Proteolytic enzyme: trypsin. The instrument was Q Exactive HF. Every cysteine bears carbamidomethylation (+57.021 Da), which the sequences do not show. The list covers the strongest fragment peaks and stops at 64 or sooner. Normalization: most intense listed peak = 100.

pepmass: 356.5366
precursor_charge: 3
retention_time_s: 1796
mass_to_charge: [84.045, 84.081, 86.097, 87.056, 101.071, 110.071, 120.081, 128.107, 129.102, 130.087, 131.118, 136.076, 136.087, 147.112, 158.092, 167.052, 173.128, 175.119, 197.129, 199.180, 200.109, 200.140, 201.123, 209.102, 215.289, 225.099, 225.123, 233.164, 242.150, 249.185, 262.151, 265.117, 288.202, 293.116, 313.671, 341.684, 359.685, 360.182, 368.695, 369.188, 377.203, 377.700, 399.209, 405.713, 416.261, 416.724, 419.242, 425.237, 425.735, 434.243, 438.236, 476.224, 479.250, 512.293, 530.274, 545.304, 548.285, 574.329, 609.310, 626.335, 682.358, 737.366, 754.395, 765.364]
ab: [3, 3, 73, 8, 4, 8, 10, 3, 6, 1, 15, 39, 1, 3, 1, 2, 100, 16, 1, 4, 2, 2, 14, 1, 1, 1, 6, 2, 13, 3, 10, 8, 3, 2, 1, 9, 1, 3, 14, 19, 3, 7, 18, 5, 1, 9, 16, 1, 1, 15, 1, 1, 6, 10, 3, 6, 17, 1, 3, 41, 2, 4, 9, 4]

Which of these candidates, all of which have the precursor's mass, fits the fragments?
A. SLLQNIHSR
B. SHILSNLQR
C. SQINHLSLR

A, which is SLLQNIHSR. Matching the b and y ions to the spectrum gives 11 for A, 3 for B and 2 for C.

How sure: 99%
Ion assignments: 84.045 = immonium Q-NH3; 86.097 = immonium L/I; 87.056 = immonium N; 101.071 = immonium Q; 110.071 = immonium H; 158.092 = y1-NH3+; 173.128 = a2+; 175.119 = y1+; 200.109 = y3++; 201.123 = b2+; 225.099 = internal HS; 242.150 = internal LQ; 262.151 = y2+; 313.671 = y5++; 368.695 = y6-H2O++; 369.188 = y6-NH3++; 377.700 = y6++; 399.209 = y3+; 425.237 = b4-NH3+; 434.243 = y7++; 438.236 = b8-H2O++; 512.293 = y4+; 609.310 = y5-NH3+; 626.335 = y5+; 737.366 = y6-NH3+; 754.395 = y6+